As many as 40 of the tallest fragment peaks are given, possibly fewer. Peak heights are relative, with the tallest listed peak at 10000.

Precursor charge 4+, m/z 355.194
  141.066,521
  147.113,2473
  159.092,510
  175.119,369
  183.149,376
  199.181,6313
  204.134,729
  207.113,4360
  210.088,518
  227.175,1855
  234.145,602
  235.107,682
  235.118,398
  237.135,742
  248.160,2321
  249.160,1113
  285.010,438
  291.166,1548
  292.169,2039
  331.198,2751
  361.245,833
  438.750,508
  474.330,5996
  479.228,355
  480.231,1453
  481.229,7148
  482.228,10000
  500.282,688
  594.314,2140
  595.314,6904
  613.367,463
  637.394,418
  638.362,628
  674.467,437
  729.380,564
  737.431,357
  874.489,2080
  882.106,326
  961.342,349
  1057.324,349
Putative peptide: ANGTTVHVGIHPSK
Certainty: 90%
Theoretical neutral mass: 1416.7474 Da; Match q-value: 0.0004; Neutral mass: 1416.747 Da; Residues whose order the peaks leave open: A1-V6, G9-H11
Peak annotations: y1 at 147.113; y2 at 234.145; y3 at 331.198; y6 at 638.362; y7 at 737.431; y8 at 874.489; y8+++ at 292.169

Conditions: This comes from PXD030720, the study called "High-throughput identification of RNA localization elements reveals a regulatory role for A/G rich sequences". The sample under study is from Mus musculus. Experimental condition: material: RNA pull-down eluate from differentiated neuronal cell lysate; extract: desthiobiotinylated RNA affinity purification. Cleavage enzyme: trypsin. Analysis was carried out on Q Exactive HF. The software merged each recognised isotope cluster into one peak at charge 1.